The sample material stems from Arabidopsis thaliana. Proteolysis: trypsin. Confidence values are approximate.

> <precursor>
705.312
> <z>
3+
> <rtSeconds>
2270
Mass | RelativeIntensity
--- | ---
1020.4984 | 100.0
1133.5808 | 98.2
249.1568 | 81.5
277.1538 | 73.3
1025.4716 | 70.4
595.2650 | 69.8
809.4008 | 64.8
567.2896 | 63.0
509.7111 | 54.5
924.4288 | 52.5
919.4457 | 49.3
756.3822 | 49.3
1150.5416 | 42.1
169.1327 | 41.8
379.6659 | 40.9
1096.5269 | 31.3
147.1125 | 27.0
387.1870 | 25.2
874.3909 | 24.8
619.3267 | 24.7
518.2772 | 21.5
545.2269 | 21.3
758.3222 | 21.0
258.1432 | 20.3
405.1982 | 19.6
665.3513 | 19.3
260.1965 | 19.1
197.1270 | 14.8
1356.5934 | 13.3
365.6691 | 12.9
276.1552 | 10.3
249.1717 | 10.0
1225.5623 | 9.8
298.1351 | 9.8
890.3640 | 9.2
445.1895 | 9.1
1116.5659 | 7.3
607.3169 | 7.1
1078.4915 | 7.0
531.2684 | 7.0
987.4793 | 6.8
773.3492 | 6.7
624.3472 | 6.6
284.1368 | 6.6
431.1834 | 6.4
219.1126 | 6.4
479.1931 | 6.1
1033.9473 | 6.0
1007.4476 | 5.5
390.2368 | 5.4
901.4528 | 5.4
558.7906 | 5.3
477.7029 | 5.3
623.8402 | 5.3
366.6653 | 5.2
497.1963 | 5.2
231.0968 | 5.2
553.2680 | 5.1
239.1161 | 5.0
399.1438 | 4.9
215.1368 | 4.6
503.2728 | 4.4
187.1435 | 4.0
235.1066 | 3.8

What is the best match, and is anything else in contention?
* PVM(ox)NHYMEATDGSFIEEK | 0.98

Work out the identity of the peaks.
1025.4716 is y9 | 595.2650 is b5 | 809.4008 is y7 | 509.7111 is b8++ | 924.4288 is y8 | 169.1327 is a2 | 379.6659 is b6++ | 1096.5269 is y10 | 147.1125 is y1 | 387.1870 is y3-H2O | 518.2772 is y4 | 545.2269 is b9++ | 758.3222 is b6 | 258.1432 is y2-H2O | 405.1982 is y3 | 665.3513 is y5 | 197.1270 is b2 | 1356.5934 is y12 | 276.1552 is y2 | 1225.5623 is y11 | 298.1351 is b5++ | 445.1895 is b7++ | 1078.4915 is y10-H2O | 531.2684 is b5-CH4SO | 399.1438 is int M(ox)NH | 235.1066 is int SF